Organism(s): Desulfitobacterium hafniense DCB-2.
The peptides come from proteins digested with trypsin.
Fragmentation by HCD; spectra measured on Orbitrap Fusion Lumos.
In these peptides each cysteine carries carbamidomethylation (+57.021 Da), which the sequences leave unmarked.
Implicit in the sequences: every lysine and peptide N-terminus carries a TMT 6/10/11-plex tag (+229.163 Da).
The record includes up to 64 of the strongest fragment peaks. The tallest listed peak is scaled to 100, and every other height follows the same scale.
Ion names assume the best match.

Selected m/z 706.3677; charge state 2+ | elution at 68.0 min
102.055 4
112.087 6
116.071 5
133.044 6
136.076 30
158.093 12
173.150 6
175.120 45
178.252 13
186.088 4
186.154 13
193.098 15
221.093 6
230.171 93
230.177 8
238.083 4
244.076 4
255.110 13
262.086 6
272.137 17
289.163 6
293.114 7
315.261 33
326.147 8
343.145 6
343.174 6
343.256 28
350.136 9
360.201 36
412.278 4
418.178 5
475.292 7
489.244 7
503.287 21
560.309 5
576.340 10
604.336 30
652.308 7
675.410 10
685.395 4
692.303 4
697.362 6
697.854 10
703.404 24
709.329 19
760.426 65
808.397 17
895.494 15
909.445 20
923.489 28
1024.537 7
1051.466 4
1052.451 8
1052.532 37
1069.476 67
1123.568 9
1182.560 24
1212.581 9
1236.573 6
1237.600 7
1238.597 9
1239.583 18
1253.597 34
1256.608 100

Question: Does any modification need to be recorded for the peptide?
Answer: No reportable modification.

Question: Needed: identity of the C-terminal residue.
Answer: That is arginine (R).

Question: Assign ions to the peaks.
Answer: 102.055 (E immonium), 112.087 (R-NH3 immonium), 133.044 (C(cam) immonium), 136.076 (Y immonium), 158.093 (y1-NH3), 175.120 (y1), 186.088 (internal AN), 193.098 (internal GY-CO), 221.093 (internal GY), 230.171 (tag ion), 244.076 (internal CT-H2O), 262.086 (internal CT), 272.137 (y2-NH3), 289.163 (y2), 293.114 (internal YE), 315.261 (a1), 343.174 (y3-NH3), 343.256 (b1), 350.136 (internal GYE), 360.201 (y3), 418.178 (internal CTVG), 475.292 (a2), 489.244 (y4), 503.287 (b2), 576.340 (a3), 604.336 (b3), 652.308 (y5), 675.410 (a4), 685.395 (b4-H2O), 692.303 (y6-NH3), 697.362 (p-H2O++), 697.854 (p-NH3++), 703.404 (b4), 709.329 (y6), 760.426 (b5), 808.397 (y7), 895.494 (a6), 909.445 (y8), 923.489 (b6), 1024.537 (a7), 1051.466 (y9-H2O), 1052.451 (y9-NH3), 1052.532 (b7), 1069.476 (y9), 1123.568 (b8)

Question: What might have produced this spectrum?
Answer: ICTVGYEANR (0.99)

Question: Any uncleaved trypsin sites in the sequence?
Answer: Zero missed sites.

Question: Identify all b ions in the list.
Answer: b1, b2, b3, b4, b5, b6, b7 and b8.